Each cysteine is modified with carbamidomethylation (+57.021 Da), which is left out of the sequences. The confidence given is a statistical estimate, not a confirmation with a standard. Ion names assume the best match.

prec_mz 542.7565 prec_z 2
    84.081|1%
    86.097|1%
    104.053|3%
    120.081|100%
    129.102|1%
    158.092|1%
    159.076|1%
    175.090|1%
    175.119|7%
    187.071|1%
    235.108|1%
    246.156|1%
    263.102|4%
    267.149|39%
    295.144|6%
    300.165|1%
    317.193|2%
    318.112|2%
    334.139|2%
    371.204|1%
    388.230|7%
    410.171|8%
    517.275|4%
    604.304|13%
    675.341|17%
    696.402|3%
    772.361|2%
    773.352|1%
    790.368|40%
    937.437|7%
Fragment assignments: 175.119 -> y1, 246.156 -> y2, 317.193 -> y3, 388.230 -> y4, 517.275 -> y5, 604.304 -> y6, 675.341 -> y7, 790.368 -> y8, 937.437 -> y9, 295.144 -> b2, 410.171 -> b3, 158.092 -> y1-17, 300.165 -> y3-17, 371.204 -> y4-17, 772.361 -> y8-18, 267.149 -> a2, 159.076 -> int AS, 187.071 -> int DA, 235.108 -> int FD-28, 263.102 -> int FD, 334.139 -> int FDA, 120.081 -> imm. F
Potential peptides:
1. FFDASEAAAR | 99%
Molecular formula: C48H69N13O16
Theoretical neutral mass: 1083.4985 Da
Share of listed intensity explained: 95%
Backbone bonds with an ion: 9 of 9
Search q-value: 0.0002
Protein match: Lysophospholipase L2 (CCNA_01808, A0A0H3C897)
Protein positions: 265-274
Order not shown by the fragments: none

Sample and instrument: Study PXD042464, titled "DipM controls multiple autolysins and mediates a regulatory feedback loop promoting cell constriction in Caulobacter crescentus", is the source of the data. Sample: Caulobacter vibrioides. Sample details: strain: NA1000 derivative; material: cells; extract: anti-FLAG co-immunoprecipitation after formaldehyde crosslinking. Proteolytic enzyme: trypsin. MS instrument: Q Exactive Plus | fragmentation: HCD.